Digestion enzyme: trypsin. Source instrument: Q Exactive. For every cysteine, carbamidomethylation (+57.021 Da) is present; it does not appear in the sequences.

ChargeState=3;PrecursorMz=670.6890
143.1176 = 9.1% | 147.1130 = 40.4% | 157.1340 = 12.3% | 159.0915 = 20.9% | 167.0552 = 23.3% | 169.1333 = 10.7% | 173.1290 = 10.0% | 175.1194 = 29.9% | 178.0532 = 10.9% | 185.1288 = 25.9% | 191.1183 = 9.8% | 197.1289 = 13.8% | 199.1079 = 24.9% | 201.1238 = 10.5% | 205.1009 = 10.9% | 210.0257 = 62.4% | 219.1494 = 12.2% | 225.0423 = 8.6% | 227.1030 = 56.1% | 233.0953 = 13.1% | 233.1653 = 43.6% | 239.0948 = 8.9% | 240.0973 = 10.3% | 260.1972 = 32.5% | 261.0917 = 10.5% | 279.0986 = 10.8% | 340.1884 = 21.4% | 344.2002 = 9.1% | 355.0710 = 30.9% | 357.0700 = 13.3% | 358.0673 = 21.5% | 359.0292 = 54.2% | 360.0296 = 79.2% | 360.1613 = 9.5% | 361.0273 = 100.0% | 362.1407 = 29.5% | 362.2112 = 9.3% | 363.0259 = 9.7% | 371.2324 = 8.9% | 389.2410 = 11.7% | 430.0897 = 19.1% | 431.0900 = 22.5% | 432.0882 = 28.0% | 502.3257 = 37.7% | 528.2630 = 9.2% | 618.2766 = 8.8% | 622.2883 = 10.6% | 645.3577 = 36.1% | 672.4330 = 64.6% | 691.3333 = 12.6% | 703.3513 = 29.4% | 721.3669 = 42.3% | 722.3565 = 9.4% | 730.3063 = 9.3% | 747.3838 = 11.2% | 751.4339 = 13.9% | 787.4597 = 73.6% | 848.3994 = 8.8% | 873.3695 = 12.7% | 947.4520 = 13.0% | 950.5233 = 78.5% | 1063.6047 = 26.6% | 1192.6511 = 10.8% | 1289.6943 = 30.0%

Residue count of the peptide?
A total of 17 residues.

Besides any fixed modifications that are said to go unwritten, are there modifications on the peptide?
None.

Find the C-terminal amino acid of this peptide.
Lysine, symbol K.

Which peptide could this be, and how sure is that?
{"LFTMEVPEIYDGIIEIK": 0.99}

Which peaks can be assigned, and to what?
147.1130 y1
260.1972 y2
389.2410 y3
502.3257 y4
672.4330 y6
787.4597 y7
950.5233 y8
1063.6047 y9
1192.6511 y10
1289.6943 y11
645.3577 y11²⁺
362.2112 b3
622.2883 b5
721.3669 b6
947.4520 b8
371.2324 y3-H2O
344.2002 b3-H2O
703.3513 b6-H2O
233.1653 a2
340.1884 int(PEI)
360.1613 int(MEV)
362.1407 int(TME)
618.2766 int(PEIYD)

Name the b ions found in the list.
b3, b5, b6 and b8.

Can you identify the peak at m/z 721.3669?
Assignment for m/z 721.3669: b6, i.e. the first 6 residues (LFTMEV), charge 1+.